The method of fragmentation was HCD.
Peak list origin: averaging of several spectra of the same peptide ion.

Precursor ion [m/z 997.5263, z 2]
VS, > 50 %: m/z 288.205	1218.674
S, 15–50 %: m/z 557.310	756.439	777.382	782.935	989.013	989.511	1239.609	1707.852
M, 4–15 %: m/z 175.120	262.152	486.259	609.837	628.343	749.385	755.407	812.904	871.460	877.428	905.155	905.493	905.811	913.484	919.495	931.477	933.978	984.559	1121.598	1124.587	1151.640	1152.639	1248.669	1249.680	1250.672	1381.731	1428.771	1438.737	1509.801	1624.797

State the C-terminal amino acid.
Arginine, i.e. R.

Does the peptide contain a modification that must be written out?
None to report.

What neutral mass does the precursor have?
Using (m/z − 1.00728) × 2, the mass is 1993.038 Da.

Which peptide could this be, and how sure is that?
KLEDQYPHLNKAPGDIR
Assignment confidence: firm, 99%

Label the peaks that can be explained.
y2+ 288.205; prec-NH3++ isotope 989.511; y7+ 756.439; b6+ 777.382; y5+ 557.310; prec-NH3++ 989.013; b4+ 486.259; y1+ 175.120; y6+ 628.343; b9+ 1124.587; a6+ 749.385